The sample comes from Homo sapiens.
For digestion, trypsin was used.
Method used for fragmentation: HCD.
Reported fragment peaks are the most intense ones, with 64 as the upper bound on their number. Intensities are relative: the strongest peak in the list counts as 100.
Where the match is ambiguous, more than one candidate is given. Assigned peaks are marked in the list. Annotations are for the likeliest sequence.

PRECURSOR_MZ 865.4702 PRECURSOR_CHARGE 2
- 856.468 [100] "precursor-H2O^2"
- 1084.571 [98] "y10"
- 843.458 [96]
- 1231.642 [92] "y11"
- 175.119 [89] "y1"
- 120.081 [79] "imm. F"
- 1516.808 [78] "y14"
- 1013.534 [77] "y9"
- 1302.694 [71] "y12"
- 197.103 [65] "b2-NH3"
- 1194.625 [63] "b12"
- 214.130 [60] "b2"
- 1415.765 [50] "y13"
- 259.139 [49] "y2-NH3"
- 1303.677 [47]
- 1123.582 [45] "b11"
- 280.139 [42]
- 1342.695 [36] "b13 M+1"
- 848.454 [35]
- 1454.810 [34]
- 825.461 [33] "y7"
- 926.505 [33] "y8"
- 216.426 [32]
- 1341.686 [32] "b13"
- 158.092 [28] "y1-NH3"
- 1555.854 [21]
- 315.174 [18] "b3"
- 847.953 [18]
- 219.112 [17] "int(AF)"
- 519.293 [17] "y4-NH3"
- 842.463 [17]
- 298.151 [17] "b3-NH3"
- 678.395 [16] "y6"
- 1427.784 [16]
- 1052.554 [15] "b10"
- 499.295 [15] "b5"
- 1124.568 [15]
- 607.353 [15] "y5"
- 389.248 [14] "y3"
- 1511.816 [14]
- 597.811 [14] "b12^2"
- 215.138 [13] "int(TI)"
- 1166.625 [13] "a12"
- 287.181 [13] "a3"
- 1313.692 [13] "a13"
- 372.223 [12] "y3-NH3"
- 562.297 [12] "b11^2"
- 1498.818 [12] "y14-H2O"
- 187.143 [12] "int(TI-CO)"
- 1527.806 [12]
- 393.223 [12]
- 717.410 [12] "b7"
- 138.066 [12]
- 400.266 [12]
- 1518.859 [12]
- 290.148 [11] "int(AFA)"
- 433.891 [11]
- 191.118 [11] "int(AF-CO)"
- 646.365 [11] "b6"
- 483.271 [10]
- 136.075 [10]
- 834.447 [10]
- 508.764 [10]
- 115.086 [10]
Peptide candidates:
  GRTIAFASTFAAFLTR, probability 0.99
Modifications: none | Calculated monoisotopic mass: 1728.9311 Da | Explained intensity: 75% | Bond coverage: 13 of 15 | Protein: Transketolase-like protein 1 (TKTL1, P51854) | Residues: 354-369 | Species: Homo sapiens